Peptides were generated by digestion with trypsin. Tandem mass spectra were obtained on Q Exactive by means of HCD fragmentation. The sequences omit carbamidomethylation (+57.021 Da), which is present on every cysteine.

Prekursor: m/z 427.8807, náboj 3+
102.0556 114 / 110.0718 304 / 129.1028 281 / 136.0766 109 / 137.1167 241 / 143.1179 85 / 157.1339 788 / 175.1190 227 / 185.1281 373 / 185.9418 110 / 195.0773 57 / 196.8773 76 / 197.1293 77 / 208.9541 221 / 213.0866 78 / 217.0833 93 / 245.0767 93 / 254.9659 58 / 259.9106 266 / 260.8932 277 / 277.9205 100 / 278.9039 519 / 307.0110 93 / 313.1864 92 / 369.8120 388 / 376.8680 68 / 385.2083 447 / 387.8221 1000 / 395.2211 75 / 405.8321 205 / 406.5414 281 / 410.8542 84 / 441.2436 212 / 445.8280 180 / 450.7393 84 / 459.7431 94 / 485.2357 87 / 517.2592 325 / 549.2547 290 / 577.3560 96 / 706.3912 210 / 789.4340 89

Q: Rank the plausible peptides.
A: {"ALDEM[Oxidation]EK[Label:13C(6)15N(2)]QQR[Label:13C(6)15N(4)]": "99%"}

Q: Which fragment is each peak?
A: 313.1864 y2; 441.2436 y3; 577.3560 y4; 706.3912 y5; 185.1281 b2; 549.2547 b9++; 789.4340 y6-CH4SO; 157.1339 a2; 102.0556 immonium E

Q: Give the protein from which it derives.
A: Paraspeckle component 1 (PSPC1, Q8WXF1, Homo sapiens), residues 281 to 290.

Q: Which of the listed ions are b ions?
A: b2 and b9.

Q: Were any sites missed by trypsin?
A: No.